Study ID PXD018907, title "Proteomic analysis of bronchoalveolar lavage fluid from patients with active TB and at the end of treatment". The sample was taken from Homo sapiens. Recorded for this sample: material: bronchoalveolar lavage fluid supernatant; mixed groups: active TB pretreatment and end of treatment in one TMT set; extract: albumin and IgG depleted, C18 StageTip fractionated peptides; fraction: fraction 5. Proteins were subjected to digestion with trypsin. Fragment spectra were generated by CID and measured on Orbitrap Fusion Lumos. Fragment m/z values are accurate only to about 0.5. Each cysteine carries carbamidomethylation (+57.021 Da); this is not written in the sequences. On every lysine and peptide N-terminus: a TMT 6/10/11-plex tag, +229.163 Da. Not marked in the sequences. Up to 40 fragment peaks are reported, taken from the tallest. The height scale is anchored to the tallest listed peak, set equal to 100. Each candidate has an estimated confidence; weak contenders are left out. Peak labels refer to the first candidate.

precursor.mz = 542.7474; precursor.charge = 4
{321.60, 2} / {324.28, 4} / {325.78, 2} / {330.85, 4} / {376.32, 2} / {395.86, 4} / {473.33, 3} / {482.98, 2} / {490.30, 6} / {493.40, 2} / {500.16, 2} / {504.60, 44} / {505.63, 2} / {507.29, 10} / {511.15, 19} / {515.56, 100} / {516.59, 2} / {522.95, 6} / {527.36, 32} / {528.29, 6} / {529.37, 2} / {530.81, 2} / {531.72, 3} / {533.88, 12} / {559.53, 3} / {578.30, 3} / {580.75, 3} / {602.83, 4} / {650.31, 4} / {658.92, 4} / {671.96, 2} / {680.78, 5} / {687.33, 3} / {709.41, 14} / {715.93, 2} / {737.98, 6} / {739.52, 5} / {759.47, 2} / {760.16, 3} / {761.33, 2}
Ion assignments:
b2+: 490.30
y8++: 511.15
y10++: 602.83
b3+: 650.31
y12++: 680.78
y13++: 709.41
ID: FLCTGGVSPYADPNTCR and an aluminium ion in place of three protons (+23.958 Da), position not fixed by the fragments (confidence 0.40)